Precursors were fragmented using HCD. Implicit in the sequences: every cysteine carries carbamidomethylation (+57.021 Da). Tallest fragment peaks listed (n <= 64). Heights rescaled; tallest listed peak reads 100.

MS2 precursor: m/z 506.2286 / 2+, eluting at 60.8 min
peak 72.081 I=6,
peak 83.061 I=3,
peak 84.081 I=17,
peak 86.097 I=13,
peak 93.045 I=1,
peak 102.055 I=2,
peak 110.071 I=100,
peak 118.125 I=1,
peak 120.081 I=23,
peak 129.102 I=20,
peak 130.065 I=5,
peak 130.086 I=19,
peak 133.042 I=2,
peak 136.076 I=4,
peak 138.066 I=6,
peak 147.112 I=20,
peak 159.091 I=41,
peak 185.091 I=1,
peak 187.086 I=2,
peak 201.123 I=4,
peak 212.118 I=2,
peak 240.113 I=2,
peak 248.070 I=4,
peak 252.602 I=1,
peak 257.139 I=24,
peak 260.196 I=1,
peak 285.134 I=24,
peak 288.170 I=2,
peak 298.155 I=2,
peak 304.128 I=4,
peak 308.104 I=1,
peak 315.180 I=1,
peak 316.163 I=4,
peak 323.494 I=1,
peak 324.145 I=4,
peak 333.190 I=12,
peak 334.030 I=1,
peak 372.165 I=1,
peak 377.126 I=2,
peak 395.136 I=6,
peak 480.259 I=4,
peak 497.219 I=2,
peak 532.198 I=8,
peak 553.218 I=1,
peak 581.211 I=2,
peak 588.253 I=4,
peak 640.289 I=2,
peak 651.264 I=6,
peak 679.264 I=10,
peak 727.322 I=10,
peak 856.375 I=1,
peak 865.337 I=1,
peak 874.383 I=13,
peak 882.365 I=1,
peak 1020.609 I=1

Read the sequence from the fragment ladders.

Taking the precursor at m/z 506.2286 with its charge of 2+, we get a neutral mass of 1010.443 Da.

y ladder from the C-terminus, baseline water + proton = 19.018:
y1 147.112: +128.094 = K
y2 333.190: +186.078 = W
y3 480.259: +147.069 = F
y4 640.289: +160.030 = C(+57.02)
y5 727.322: +87.033 = S
y6 874.383: +147.061 = F
What remains between the final y ion and the whole peptide (MH+)? 137.07 = H

For the b series, read from the N-terminus and start from a proton (1.007):
b2 285.134: +284.127 = possibly F + H (order not shown)
b3 372.165: +87.031 = S
b4 532.198: +160.033 = C(+57.02)
b5 679.264: +147.066 = F
b6 865.337: +186.073 = W
Delta mass, final b ion to full peptide (MH+ minus water): 128.10 = K

Answer: the peptide is HFSCFWK, with calculated mass 1010.443 Da.

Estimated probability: 99%
Labelled peaks: 110.071 imm. H | 159.091 imm. W | 285.134 b_2 | 257.139 a_2 | 120.081 imm. F | 129.102 y_1-H2O | 147.112 y_1 | 130.086 y_1-NH3 | 84.081 imm. K-NH3 | 874.383 y_6 | 333.190 y_2 | 679.264 b_5 | 727.322 y_5 | 532.198 b_4 | 395.136 int. FSC | 651.264 a_5 | 316.163 y_2-NH3 | 248.070 int. SC | 480.259 y_3 | 377.126 int. FSC-H2O | 640.289 y_4 | 497.219 precursor-H2O++ | 133.042 imm. C(cam) | 865.337 b_6 | 308.104 int. CF | 372.165 b_3 | 856.375 y_6-H2O | 315.180 y_2-H2O